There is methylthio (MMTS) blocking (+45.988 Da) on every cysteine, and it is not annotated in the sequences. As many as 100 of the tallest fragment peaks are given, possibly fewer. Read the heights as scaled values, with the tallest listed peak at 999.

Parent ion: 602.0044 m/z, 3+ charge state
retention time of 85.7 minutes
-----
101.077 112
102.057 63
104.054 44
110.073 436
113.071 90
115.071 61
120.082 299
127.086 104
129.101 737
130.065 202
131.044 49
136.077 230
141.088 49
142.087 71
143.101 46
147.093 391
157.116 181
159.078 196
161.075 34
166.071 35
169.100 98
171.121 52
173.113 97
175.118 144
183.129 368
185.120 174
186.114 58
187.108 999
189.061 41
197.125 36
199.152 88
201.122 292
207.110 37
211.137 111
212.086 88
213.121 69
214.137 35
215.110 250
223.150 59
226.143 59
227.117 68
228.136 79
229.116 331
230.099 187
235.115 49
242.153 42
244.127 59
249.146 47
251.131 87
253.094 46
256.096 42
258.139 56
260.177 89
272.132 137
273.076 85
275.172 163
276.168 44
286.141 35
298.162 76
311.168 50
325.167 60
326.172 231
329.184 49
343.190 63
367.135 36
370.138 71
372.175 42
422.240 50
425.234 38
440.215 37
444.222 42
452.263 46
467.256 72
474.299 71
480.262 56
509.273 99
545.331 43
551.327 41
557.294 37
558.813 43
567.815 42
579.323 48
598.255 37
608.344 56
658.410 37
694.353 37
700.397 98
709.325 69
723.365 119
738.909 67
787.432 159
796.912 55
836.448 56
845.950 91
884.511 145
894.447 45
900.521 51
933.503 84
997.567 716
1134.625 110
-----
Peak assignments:
imm(H) 110.073
y(1) 175.118
a(2) 201.122
b(2) 229.116
int. PEV 326.172
int. VTQ 329.184
y(4) 474.299
b(5) 557.294
y(10)-18^2 558.813
y(10)^2 567.815
y(6) 700.397
y(13)^2 738.909
y(7) 787.432
y(15)^2 845.950
y(8) 900.521
y(9) 997.567
y(10) 1134.625
First choice: LDVTQLHPLSPEVISR (firm)
Modified residues: none | Elemental formula: C80H134N22O25 | Theoretical neutral mass: 1802.9890 Da | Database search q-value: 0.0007 | From protein: protein-synthesizing GTPase (LOC102585342, M1AST3) | Position in protein: 14-29 | Stretches of unproven order: T4-Q5, P11-E12, V13-S15

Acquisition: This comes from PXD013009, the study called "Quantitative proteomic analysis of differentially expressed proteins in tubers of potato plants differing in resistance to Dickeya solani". Species: Solanum tuberosum. Sample details: material: tuber tissue. The enzyme used for digestion was trypsin. Mass spectrometer used: Q Exactive.